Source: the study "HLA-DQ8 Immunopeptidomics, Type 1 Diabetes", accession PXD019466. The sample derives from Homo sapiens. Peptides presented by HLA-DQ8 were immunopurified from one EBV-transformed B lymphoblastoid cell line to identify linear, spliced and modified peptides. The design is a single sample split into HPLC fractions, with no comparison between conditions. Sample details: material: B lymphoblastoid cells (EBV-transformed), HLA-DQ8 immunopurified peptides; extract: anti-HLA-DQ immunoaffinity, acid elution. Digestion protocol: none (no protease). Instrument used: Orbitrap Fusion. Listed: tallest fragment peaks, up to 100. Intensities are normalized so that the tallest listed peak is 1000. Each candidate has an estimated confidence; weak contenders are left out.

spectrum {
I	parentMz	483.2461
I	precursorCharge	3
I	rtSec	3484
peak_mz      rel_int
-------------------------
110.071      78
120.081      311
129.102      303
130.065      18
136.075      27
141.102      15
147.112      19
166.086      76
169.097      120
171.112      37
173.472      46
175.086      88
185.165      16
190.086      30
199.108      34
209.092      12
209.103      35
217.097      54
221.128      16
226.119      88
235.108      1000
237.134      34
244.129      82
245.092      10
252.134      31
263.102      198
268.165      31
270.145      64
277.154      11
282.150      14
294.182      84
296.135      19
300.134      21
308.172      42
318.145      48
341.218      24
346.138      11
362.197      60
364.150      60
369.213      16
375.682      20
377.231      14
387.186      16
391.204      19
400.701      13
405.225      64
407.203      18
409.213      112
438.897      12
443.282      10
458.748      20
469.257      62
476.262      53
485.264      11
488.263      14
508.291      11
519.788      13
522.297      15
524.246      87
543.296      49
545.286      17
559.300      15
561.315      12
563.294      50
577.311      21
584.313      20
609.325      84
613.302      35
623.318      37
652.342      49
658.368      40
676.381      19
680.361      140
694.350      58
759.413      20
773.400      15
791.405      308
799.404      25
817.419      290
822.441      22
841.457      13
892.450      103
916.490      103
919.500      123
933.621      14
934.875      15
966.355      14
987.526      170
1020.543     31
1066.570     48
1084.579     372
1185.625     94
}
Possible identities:
#1 DFTPAVHASLDKF: 99%
PTMs: none; Formula: C67H98N16O20; Calculated mass: 1446.7143 Da; Backbone bonds with an ion: 10 of 12; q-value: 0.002; Source protein: Hemoglobin subunit alpha (HBA, P01966); Protein positions: 117-129; Organism: Bos taurus; Observed mass: 1446.716 Da; Order not fixed by the main ion series: D1-F2, L10-D11
Fragment assignments: [(235.108, "a2"), (1084.579, "y10"), (120.081, "immonium F"), (817.419, "y7"), (263.102, "b2"), (987.526, "y9"), (680.361, "y6"), (169.097, "internal PA"), (916.490, "y8"), (1185.625, "y11"), (609.325, "y5"), (294.182, "y2"), (244.129, "internal DK"), (110.071, "immonium H"), (166.086, "y1"), (405.225, "internal PAVH"), (270.145, "internal TPA"), (364.150, "b3"), (362.197, "y10+++"), (476.262, "internal PAVHA"), (563.294, "internal PAVHAS"), (1066.570, "y10-H2O"), (308.172, "internal AVH"), (171.112, "internal AV"), (209.103, "internal HA"), (613.302, "b6-H2O"), (199.108, "internal TP"), (237.134, "internal VH"), (252.134, "internal TPA-H2O"), (268.165, "internal PAV"), (799.404, "y7-H2O"), (458.748, "y8++"), (375.682, "b7-H2O++"), (584.313, "y11-H2O++"), (296.135, "internal HAS"), (387.186, "internal ASLD"), (369.213, "internal TPAV"), (522.297, "y4"), (141.102, "internal PA-CO"), (400.701, "y7-NH3++"), (485.264, "y9-H2O++"), (346.138, "b3-H2O"), (277.154, "y2-NH3"), (245.092, "b2-H2O")]